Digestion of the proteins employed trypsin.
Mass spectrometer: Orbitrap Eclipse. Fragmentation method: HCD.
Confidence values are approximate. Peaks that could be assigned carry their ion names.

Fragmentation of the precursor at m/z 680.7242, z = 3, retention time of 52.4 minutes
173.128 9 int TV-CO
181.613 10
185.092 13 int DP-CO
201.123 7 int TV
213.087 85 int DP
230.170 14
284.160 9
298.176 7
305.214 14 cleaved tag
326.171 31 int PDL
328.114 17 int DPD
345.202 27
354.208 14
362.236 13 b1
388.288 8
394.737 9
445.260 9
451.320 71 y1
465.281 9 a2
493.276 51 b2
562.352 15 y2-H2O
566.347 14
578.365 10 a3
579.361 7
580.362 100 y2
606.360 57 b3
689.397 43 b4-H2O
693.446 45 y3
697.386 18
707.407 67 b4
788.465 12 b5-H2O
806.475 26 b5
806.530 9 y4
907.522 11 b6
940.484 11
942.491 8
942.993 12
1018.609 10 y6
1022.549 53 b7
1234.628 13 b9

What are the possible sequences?
  [TMTpro]-GMITVTDPDLIEK[TMTpro]	99%

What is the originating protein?
Ubiquitin-like modifier-activating enzyme 6 (UBA6, A0AVT1), residues 491 to 503.